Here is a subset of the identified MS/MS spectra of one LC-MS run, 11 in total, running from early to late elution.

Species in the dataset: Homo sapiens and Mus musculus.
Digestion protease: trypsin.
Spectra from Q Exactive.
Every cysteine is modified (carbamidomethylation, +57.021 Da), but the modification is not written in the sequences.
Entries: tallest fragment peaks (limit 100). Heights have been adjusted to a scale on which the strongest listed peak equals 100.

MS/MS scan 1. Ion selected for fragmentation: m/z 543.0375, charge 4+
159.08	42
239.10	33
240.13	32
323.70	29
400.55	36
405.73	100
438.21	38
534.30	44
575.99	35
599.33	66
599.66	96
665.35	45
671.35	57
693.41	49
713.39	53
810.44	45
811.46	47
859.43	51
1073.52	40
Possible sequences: {"SASQAGSKSQAVEKPPSEKPR": "90%"}
Formula: C90H153N29O33; Calculated mass: 2168.1186 Da; Intensity explained: 54%
Annotated peaks:
713.39 → y(6)
810.44 → y(7)
405.73 → y(7)²⁺
534.30 → y(9)²⁺
599.33 → y(17)³⁺
159.08 → b(2)
671.35 → b(14)-H2O²⁺
599.66 → y(17)³⁺ iso1

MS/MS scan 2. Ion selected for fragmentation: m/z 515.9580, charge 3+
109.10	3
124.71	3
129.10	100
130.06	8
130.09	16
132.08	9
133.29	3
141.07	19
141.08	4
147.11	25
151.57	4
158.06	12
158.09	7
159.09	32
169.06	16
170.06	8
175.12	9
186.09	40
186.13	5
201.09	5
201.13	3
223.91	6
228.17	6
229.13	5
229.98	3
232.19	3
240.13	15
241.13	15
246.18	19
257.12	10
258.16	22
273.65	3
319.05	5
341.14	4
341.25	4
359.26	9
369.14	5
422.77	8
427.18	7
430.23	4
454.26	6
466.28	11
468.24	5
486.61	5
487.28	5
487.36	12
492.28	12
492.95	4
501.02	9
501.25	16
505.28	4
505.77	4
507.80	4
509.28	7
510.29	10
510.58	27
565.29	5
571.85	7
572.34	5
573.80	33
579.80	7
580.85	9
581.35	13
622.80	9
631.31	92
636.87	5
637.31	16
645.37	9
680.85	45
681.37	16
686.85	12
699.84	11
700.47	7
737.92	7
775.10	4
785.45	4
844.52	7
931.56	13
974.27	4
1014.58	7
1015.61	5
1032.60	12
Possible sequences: {"ANAEKTSGSNVKIVK": "99%"}
Formula: C65H116N20O23; Calculated mass: 1544.8522 Da; Intensity explained: 42%
Annotated peaks:
147.11 → y(1)
246.18 → y(2)
359.26 → y(3)
487.36 → y(4)
700.47 → y(6)
844.52 → y(8)
422.77 → y(8)²⁺
931.56 → y(9)
466.28 → y(9)²⁺
1032.60 → y(10)
580.85 → y(11)²⁺
645.37 → y(12)²⁺
454.26 → y(13)³⁺
737.92 → y(14)²⁺
492.28 → y(14)³⁺
186.09 → b(2)
257.12 → b(3)
129.10 → y(1)-H2O
130.09 → y(1)-NH3
228.17 → y(2)-H2O
341.25 → y(3)-H2O
1014.58 → y(10)-H2O
507.80 → y(10)-H2O²⁺
571.85 → y(11)-H2O²⁺
572.34 → y(11)-NH3²⁺
636.87 → y(12)-NH3²⁺
169.06 → b(2)-NH3
369.14 → b(4)-NH3
158.09 → a(2)
229.13 → a(3)
430.23 → internal AEKT
581.35 → y(11)²⁺ iso1

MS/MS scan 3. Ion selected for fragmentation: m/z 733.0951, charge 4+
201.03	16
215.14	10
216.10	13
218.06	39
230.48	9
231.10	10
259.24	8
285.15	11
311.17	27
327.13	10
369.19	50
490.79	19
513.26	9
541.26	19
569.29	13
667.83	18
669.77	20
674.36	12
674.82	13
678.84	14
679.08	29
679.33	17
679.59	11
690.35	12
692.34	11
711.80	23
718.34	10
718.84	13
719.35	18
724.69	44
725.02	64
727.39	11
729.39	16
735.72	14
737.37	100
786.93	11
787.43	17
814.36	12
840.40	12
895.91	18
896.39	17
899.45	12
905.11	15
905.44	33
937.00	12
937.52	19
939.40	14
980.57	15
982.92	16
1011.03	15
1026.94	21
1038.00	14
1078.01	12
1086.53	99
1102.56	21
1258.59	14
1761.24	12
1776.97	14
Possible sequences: {"GCPVNTEPSGPTCEKKTYSVPAHQER": "90%"}
Formula: C122H193N37O43S2; Calculated mass: 2928.3494 Da; Intensity explained: 49%
Annotated peaks:
569.29 → y(4)
285.15 → y(4)²⁺
737.37 → y(6)
369.19 → y(6)²⁺
1086.53 → y(9)
1038.00 → y(18)²⁺
692.34 → y(18)³⁺
724.69 → y(19)³⁺
1258.59 → y(22)²⁺
718.84 → y(25)⁴⁺
218.06 → b(2)
719.35 → y(6)-H2O
905.44 → y(8)-H2O
1078.01 → y(19)-NH3²⁺
311.17 → internal PVN
541.26 → internal PVNTE
725.02 → y(19)³⁺ iso1

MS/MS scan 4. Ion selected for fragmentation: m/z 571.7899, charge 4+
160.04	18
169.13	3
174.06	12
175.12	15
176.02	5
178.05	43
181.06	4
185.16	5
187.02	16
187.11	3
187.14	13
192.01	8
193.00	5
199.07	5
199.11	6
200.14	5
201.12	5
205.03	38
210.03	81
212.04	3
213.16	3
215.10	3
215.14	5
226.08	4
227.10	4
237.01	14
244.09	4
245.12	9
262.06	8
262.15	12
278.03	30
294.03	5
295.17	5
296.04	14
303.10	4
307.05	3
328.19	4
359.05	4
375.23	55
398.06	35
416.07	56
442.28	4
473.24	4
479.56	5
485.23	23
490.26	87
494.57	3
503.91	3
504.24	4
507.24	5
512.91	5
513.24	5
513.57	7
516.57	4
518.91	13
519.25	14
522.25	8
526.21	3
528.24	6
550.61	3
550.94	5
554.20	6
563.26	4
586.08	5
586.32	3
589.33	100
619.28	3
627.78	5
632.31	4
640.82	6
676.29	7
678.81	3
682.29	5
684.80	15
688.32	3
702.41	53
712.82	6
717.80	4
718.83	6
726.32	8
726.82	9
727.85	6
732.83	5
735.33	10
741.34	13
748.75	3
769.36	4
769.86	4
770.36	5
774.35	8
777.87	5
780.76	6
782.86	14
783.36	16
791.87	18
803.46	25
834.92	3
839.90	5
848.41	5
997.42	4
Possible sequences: {"[+42.0106]-MENHKSNNKENITIVDISR": "98%"}
Formula: C94H158N30O34S; Calculated mass: 2283.1277 Da; Intensity explained: 47%
Annotated peaks:
175.12 → y(1)
262.15 → y(2)
375.23 → y(3)
490.26 → y(4)
589.33 → y(5)
295.17 → y(5)²⁺
702.41 → y(6)
803.46 → y(7)
174.06 → b(1)
303.10 → b(2)
554.20 → b(4)
682.29 → b(5)
997.42 → b(8)
563.26 → b(9)²⁺
627.78 → b(10)²⁺
684.80 → b(11)²⁺
741.34 → b(12)²⁺
494.57 → b(12)³⁺
791.87 → b(13)²⁺
528.24 → b(13)³⁺
848.41 → b(14)²⁺
245.12 → y(2)-NH3
473.24 → y(4)-NH3
676.29 → b(11)-NH3²⁺
732.83 → b(12)-NH3²⁺
782.86 → b(13)-H2O²⁺
783.36 → b(13)-NH3²⁺
839.90 → b(14)-NH3²⁺
526.21 → a(4)
185.16 → internal IV-CO
187.11 → internal VD-CO
187.14 → internal IT-CO
201.12 → internal IS
213.16 → internal IV
215.10 → internal VD
215.14 → internal IT
226.08 → internal EN-H2O
244.09 → internal EN
328.19 → internal IVD

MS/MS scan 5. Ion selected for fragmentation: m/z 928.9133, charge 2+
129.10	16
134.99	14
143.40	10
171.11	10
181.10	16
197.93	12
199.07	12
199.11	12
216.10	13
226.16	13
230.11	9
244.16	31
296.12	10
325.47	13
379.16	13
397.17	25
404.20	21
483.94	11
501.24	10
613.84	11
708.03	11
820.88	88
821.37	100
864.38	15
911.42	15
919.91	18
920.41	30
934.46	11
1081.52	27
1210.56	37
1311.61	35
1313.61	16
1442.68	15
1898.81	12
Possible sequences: {"ESPTMTEFLCKECPK": "99%"}
Formula: C78H125N19O27S3; Calculated mass: 1855.8154 Da; Intensity explained: 74%
Annotated peaks:
244.16 → y(2)
404.20 → y(3)
821.37 → y(6)
934.46 → y(7)
1081.52 → y(8)
1210.56 → y(9)
1311.61 → y(10)
820.88 → y(13)²⁺
864.38 → y(14)²⁺
129.10 → y(1)-H2O
226.16 → y(2)-H2O
199.07 → b(2)-H2O
296.12 → b(3)-H2O
397.17 → b(4)-H2O
919.91 → parent-H2O²⁺
920.41 → parent-NH3²⁺
171.11 → internal PT-CO
181.10 → internal PT-H2O
199.11 → internal PT

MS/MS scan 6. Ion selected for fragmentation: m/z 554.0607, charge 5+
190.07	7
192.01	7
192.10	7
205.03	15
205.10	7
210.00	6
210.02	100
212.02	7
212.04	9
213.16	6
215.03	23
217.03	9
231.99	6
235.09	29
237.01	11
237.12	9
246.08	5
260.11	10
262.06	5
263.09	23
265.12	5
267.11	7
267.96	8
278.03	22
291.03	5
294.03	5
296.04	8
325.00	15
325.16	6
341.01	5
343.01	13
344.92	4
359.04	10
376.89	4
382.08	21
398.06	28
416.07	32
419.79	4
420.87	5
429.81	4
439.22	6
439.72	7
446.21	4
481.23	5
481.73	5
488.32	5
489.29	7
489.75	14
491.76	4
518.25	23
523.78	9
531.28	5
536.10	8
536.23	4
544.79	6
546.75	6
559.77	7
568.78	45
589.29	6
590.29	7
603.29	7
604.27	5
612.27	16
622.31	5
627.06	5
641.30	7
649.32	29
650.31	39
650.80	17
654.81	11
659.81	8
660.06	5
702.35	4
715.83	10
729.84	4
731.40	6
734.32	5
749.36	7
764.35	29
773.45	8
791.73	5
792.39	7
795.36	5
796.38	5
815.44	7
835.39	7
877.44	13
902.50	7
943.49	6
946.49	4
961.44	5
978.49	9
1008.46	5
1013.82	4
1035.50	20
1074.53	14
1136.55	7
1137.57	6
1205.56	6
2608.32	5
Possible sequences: {"MMMQSGRKGTDIMYTGTLDCWRK": "99%"}
Formula: C115H188N34O35S5; Calculated mass: 2765.2580 Da; Intensity explained: 36%
Annotated peaks:
489.29 → y(3)
649.32 → y(4)
325.16 → y(4)²⁺
764.35 → y(5)
877.44 → y(6)
439.22 → y(6)²⁺
978.49 → y(7)
489.75 → y(7)²⁺
1035.50 → y(8)
518.25 → y(8)²⁺
1136.55 → y(9)
568.78 → y(9)²⁺
650.31 → y(10)²⁺
715.83 → y(11)²⁺
791.73 → y(20)³⁺
835.39 → y(21)³⁺
263.09 → b(2)
612.27 → b(11)²⁺
446.21 → b(12)³⁺
734.32 → b(13)²⁺
961.44 → y(7)-NH3
481.23 → y(7)-NH3²⁺
559.77 → y(9)-H2O²⁺
641.30 → y(10)-H2O²⁺
659.81 → b(12)-H2O²⁺
235.09 → a(2)

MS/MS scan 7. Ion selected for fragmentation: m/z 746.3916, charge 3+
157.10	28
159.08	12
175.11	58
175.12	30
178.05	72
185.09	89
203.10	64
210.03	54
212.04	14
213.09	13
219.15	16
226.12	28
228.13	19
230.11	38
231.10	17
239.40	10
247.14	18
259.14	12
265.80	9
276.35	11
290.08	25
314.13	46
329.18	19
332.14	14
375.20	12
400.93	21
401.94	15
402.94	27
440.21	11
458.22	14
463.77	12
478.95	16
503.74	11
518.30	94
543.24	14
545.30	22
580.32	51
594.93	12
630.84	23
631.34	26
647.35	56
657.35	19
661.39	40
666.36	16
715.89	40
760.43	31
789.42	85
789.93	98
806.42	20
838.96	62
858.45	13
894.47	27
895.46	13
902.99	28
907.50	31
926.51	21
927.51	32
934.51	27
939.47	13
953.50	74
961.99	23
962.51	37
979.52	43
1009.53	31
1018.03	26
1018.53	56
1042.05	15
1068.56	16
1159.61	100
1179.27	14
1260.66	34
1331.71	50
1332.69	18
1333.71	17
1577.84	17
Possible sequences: {"TTETQVFVATPQKNFLQER": "99%"}
Formula: C99H157N27O32; Calculated mass: 2236.1488 Da; Intensity explained: 62%
Annotated peaks:
175.12 → y(1)
545.30 → y(4)
806.42 → y(6)
934.51 → y(7)
1159.61 → y(9)
580.32 → y(9)²⁺
1260.66 → y(10)
630.84 → y(10)²⁺
1331.71 → y(11)
666.36 → y(11)²⁺
715.89 → y(12)²⁺
1577.84 → y(13)
789.42 → y(13)²⁺
838.96 → y(14)²⁺
902.99 → y(15)²⁺
953.50 → y(16)²⁺
1018.03 → y(17)²⁺
1068.56 → y(18)²⁺
203.10 → b(2)
332.14 → b(3)
657.35 → y(11)-H2O²⁺
1009.53 → y(17)-NH3²⁺
185.09 → b(2)-H2O
314.13 → b(3)-H2O
543.24 → b(5)-H2O
894.47 → b(16)-H2O²⁺
175.11 → a(2)
213.09 → internal TE-H2O
219.15 → internal VF-CO
226.12 → internal PQ
228.13 → internal QV
230.11 → internal TQ
231.10 → internal TE
247.14 → internal VF
329.18 → internal TQV
375.20 → internal QVF
458.22 → internal ETQV
631.34 → y(10)²⁺ iso1
789.93 → y(13)²⁺ iso1
1018.53 → y(17)²⁺ iso1

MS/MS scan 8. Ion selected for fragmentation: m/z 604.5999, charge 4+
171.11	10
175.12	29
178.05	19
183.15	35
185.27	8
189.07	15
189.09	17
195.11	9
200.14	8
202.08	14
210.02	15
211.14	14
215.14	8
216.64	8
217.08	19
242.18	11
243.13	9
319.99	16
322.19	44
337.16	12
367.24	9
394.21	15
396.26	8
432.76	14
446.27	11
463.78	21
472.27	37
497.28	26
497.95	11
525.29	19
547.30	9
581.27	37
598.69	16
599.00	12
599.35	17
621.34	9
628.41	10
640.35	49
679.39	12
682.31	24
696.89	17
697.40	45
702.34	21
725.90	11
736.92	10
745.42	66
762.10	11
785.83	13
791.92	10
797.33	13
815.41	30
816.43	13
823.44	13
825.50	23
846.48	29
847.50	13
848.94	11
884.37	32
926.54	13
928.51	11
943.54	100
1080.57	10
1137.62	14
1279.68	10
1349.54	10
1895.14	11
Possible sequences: {"MGLKGPLKTPIAAGHPSMNLLLR": "99%"}
Formula: C108H187N31O27S2; Calculated mass: 2414.3654 Da; Intensity explained: 51%
Annotated peaks:
175.12 → y(1)
628.41 → y(5)
846.48 → y(7)
943.54 → y(8)
472.27 → y(8)²⁺
1137.62 → y(10)
1279.68 → y(12)
640.35 → y(12)²⁺
696.89 → y(13)²⁺
745.42 → y(14)²⁺
497.28 → y(14)³⁺
762.10 → y(22)³⁺
189.07 → b(2)
697.40 → b(7)
825.50 → b(8)
926.54 → b(9)
463.78 → b(9)²⁺
736.92 → b(15)²⁺
679.39 → b(7)-H2O
171.11 → internal GL
183.15 → internal PL-CO
211.14 → internal PL
242.18 → internal LK
337.16 → internal AAGH
396.26 → internal LKGP
547.30 → internal PIAAGH

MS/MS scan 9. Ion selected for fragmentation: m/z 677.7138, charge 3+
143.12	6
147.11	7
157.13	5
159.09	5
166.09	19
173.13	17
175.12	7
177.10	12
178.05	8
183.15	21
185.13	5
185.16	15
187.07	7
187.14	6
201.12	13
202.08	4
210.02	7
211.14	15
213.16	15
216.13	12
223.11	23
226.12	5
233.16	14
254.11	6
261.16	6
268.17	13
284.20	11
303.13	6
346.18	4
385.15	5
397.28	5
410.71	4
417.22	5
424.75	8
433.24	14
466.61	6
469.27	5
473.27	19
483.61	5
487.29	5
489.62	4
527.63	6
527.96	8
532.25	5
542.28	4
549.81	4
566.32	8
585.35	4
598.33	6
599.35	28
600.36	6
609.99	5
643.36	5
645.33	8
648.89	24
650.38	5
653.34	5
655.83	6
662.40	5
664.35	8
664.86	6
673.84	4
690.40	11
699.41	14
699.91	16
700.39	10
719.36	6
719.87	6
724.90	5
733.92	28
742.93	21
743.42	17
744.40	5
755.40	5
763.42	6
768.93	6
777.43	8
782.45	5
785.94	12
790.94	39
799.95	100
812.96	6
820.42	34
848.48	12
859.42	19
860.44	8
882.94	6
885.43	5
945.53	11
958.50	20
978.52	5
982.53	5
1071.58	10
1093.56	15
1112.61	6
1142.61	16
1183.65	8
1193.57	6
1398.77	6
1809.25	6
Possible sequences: {"SISKALVERGGVVTSNPLGF": "99%"}
Formula: C90H151N25O28; Calculated mass: 2030.1160 Da; Intensity explained: 39%
Annotated peaks:
166.09 → y(1)
223.11 → y(2)
433.24 → y(4)
201.12 → b(2)
487.29 → b(5)
600.36 → b(6)
549.81 → b(11)²⁺
599.35 → b(12)²⁺
648.89 → b(13)²⁺
699.41 → b(14)²⁺
742.93 → b(15)²⁺
799.95 → b(16)²⁺
848.48 → b(17)²⁺
469.27 → b(5)-H2O
690.40 → b(14)-H2O²⁺
733.92 → b(15)-H2O²⁺
790.94 → b(16)-H2O²⁺
173.13 → a(2)
268.17 → internal PLG
284.20 → internal ALV
303.13 → internal TSN

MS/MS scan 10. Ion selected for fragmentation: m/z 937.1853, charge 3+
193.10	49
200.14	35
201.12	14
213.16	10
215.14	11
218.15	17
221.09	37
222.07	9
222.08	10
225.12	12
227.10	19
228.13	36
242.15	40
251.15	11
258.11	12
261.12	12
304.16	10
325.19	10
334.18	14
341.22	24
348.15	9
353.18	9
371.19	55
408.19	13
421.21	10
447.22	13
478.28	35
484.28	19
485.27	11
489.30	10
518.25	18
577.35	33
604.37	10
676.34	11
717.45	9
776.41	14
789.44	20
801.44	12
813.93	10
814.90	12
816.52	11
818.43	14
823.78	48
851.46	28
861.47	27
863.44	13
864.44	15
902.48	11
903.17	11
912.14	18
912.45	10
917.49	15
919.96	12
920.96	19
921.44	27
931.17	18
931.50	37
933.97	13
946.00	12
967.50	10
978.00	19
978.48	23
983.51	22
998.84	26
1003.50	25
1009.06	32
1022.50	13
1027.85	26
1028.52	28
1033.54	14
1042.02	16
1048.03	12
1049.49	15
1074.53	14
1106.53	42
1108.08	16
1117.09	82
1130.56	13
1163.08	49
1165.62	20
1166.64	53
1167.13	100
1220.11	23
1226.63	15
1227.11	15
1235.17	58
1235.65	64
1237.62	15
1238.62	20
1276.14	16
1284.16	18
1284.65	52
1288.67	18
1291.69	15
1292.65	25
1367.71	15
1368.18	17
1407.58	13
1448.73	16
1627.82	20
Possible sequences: {"NLLHVTDTGVGMTREELVKNLGTIAK": "90%"}
Formula: C121H209N35O39S; Calculated mass: 2808.5168 Da; Intensity explained: 35%
Annotated peaks:
218.15 → y(2)
489.30 → y(5)
1009.06 → y(19)²⁺
1117.09 → y(21)²⁺
1166.64 → y(22)²⁺
1235.17 → y(23)²⁺
823.78 → y(23)³⁺
1291.69 → y(24)²⁺
861.47 → y(24)³⁺
228.13 → b(2)
341.22 → b(3)
478.28 → b(4)
577.35 → b(5)
1238.62 → b(12)
933.97 → b(17)²⁺
983.51 → b(18)²⁺
201.12 → y(2)-NH3
1108.08 → y(21)-H2O²⁺
1226.63 → y(23)-NH3²⁺
1033.54 → b(10)-NH3
200.14 → a(2)
931.17 → parent-H2O³⁺
931.50 → parent-NH3³⁺
1167.13 → y(22)²⁺ iso1

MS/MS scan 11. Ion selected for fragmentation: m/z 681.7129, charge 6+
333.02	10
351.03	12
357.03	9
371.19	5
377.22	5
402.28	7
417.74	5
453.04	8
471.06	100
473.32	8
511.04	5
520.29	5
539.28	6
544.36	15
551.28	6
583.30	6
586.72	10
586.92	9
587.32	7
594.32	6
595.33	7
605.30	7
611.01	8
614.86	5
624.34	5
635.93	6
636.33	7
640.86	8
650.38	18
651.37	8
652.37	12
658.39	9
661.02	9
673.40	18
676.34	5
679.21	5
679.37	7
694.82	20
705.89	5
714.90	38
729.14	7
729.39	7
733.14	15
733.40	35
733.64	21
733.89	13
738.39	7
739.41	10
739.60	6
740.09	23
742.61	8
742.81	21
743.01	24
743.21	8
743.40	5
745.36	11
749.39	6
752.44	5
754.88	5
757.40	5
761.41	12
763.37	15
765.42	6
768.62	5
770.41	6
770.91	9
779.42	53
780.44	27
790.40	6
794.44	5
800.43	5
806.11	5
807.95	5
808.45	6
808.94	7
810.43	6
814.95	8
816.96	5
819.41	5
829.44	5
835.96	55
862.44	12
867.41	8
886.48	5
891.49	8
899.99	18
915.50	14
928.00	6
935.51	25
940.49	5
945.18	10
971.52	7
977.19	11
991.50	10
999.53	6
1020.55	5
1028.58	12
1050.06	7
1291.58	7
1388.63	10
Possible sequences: {"TFKPAIQELKPPTYKLMTQAQLEEATRQAVEAAKVR": "99%"}
Formula: C182H302N50O54S; Calculated mass: 4084.2143 Da; Intensity explained: 36%
Annotated peaks:
402.28 → y(3)
473.32 → y(4)
544.36 → y(5)
673.40 → y(6)
614.86 → y(11)²⁺
650.38 → y(12)²⁺
714.90 → y(13)²⁺
779.42 → y(14)²⁺
835.96 → y(15)²⁺
899.99 → y(16)²⁺
935.51 → y(17)²⁺
999.53 → y(18)²⁺
1050.06 → y(19)²⁺
977.19 → y(26)³⁺
377.22 → b(3)
658.39 → b(6)
915.50 → b(8)
1028.58 → b(9)
807.95 → b(14)²⁺
739.41 → b(19)³⁺
886.48 → b(23)³⁺
705.89 → y(13)-H2O²⁺
770.41 → y(14)-H2O²⁺
770.91 → y(14)-NH3²⁺
891.49 → y(16)-NH3²⁺
371.19 → internal IQE
539.28 → internal PAIQE
587.32 → internal PPTYK
652.37 → internal PAIQEL
808.45 → b(14)²⁺ iso1